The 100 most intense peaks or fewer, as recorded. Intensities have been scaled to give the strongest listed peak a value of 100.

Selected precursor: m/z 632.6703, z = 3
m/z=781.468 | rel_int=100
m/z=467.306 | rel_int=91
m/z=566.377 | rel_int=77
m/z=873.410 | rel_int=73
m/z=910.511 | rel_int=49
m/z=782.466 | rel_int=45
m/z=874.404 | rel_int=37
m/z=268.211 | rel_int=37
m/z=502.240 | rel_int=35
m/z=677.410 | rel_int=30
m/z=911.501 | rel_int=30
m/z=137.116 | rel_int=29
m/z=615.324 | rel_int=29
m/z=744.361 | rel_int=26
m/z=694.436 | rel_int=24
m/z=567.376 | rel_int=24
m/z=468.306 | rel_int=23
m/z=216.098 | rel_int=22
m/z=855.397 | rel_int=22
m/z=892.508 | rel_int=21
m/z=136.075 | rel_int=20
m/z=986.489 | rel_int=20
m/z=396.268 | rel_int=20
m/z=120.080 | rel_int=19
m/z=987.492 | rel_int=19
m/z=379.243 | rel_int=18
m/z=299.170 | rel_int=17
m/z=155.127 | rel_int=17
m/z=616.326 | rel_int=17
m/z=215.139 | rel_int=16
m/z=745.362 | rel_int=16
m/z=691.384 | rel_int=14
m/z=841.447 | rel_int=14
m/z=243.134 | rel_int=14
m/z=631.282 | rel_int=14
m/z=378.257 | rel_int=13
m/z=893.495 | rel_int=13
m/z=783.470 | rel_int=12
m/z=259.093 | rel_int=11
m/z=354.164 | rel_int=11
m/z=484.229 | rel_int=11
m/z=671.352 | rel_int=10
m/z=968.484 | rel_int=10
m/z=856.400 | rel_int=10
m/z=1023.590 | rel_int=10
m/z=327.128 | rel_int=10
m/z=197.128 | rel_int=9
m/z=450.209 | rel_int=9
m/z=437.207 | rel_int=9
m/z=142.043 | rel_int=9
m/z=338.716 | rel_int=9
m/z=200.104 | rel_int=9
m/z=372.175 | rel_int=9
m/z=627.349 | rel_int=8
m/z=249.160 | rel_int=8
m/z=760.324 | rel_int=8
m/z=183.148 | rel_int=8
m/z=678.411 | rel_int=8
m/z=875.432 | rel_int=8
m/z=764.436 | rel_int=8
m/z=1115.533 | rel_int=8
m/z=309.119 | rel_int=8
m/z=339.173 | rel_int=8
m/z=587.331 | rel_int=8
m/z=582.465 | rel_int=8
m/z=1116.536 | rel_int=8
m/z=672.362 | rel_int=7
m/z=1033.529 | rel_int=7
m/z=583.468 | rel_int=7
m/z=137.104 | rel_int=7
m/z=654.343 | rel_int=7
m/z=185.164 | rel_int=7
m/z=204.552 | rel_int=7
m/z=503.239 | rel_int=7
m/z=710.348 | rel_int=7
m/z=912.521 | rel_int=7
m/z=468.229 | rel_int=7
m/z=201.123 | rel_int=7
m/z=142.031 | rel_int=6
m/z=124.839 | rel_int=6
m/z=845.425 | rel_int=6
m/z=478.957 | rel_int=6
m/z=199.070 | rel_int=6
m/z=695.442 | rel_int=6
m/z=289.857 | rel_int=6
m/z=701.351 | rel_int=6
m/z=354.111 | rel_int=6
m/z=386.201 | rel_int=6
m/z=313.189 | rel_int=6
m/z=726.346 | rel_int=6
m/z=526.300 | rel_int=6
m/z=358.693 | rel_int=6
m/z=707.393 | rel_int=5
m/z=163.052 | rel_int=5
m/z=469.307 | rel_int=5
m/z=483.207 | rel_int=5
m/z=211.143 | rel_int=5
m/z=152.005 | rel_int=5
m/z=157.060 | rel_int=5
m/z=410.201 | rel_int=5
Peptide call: SDK(+8)YIEELESQVAQLK(+8)
How sure: 99%
Modifications: a heavy SILAC label on K3 and a heavy SILAC label on K16; Calculated mass: 1894.9859 Da; Error: +1.7 ppm; Explained intensity: 74%; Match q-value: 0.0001; From protein: ORC ubiquitin ligase 1 (OBI1, Q5W0B1); Protein's organism: Homo sapiens
Explained peaks: 136.075 (imm Y), 137.116 (y1-H2O), 155.127 (y1), 200.104 (internal AQ), 215.139 (internal IE-CO), 216.098 (internal SQ), 243.134 (internal IE), 259.093 (internal EE), 268.211 (y2), 299.170 (internal QVA), 313.189 (internal AQL), 339.173 (b3), 354.164 (internal IEE-H2O), 372.175 (internal IEE), 378.257 (y3-H2O), 379.243 (y3-NH3), 386.201 (internal SQVA), 396.268 (y3), 437.207 (b7^2), 467.306 (y4), 468.306 (y4 isotope), 469.307 (y4 2nd isotope), 484.229 (b4-H2O), 502.240 (b4), 503.239 (b4 isotope), 566.377 (y5), 567.376 (y5 isotope), 587.331 (a5), 615.324 (b5), 616.326 (b5 isotope), 677.410 (y6-NH3), 678.411 (y6-NH3 isotope), 694.436 (y6), 695.442 (y6 isotope), 726.346 (b6-H2O), 744.361 (b6), 745.362 (b6 isotope), 764.436 (y7-NH3), 781.468 (y7), 782.466 (y7 isotope), 783.470 (y7 2nd isotope), 855.397 (b7-H2O), 856.400 (b7-H2O isotope), 873.410 (b7), 892.508 (y8-H2O), 893.495 (y8-NH3), 910.511 (y8), 968.484 (b8-H2O), 986.489 (b8), 987.492 (b8 isotope), 1023.590 (y9), 1115.533 (b9), 1116.536 (b9 isotope)

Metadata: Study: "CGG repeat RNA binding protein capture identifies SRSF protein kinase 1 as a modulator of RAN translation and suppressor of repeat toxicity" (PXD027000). The analysed material came from Homo sapiens. The sample: strain: HEK293T; material: cells; extract: FLAG pull-down of PP7-tagged RNA. The protease here was trypsin. Data were collected with HCD fragmentation on Orbitrap Fusion.